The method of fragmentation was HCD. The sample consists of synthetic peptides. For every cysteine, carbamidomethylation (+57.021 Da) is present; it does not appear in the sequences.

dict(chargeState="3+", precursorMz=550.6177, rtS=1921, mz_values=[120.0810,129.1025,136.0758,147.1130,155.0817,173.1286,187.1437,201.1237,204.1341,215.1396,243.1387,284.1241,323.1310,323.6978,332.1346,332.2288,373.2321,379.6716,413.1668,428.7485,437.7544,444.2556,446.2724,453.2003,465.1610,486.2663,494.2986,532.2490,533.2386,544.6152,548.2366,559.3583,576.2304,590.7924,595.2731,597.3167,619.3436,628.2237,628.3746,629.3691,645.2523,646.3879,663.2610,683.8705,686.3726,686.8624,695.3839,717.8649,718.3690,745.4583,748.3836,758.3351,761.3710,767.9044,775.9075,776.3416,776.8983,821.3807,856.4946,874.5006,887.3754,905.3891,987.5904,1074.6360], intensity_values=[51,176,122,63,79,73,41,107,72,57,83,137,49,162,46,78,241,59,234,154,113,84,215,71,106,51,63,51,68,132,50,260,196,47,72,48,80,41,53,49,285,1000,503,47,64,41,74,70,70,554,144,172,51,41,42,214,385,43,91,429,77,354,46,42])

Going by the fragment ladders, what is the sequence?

Neutral precursor mass: 1648.831 Da, from m/z 550.6177 at charge 3+.

y ladder (C-terminus first), start = water + proton (19.018):
y1 147.1130: +128.0952 = K
y2 204.1341: +57.0211 = G
y3 332.2288: +128.0947 = K
y4 446.2724: +114.0436 = N
y5 559.3583: +113.0859 = L/I
y6 646.3879: +87.0296 = S
y7 745.4583: +99.0704 = V
y8 874.5006: +129.0423 = E
y9 987.5904: +113.0898 = L/I
MH+ exceeds the last y ion by 662.25, corresponding to a stretch that the mass alone does not identify

b ladder as read from the N-terminus, with a proton (1.007) as the base:
b2 155.0817: +154.0744 = a gap that fits G + P (order open)
b3 284.1241: +129.0424 = E
b4 413.1668: +129.0427 = E
b5 576.2304: +163.0636 = Y
b6 663.2610: +87.0306 = S
b7 776.3416: +113.0806 = L/I
b8 905.3891: +129.0475 = E

Together the steps give {154.0744}EEYSLEVSLNKGK, with each open stretch written as its mass. I and L are not distinguished.

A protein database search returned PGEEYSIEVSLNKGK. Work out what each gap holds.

PG weighs 154.074, for the gap of 154.0744.
Whole peptide: calculated 1648.831 Da, measured 1648.831.

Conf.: almost certain, 99%
Peak labels: 147.1130 [y1] | 204.1341 [y2] | 332.2288 [y3] | 446.2724 [y4] | 559.3583 [y5] | 646.3879 [y6] | 323.6978 [y6^2] | 745.4583 [y7] | 373.2321 [y7^2] | 874.5006 [y8] | 437.7544 [y8^2] | 987.5904 [y9] | 494.2986 [y9^2] | 619.3436 [y11^2] | 683.8705 [y12^2] | 748.3836 [y13^2] | 776.8983 [y14^2] | 155.0817 [b2] | 284.1241 [b3] | 413.1668 [b4] | 576.2304 [b5] | 663.2610 [b6] | 776.3416 [b7] | 905.3891 [b8] | 129.1025 [y1-H2O] | 628.3746 [y6-H2O] | 629.3691 [y6-NH3] | 856.4946 [y8-H2O] | 428.7485 [y8-H2O^2] | 645.2523 [b6-H2O] | 758.3351 [b7-H2O] | 887.3754 [b8-H2O] | 548.2366 [a5] | 544.6152 [parent-H2O^3] | 173.1286 [internal-SI-CO] | 201.1237 [internal-SI] | 136.0758 [Imm-Y]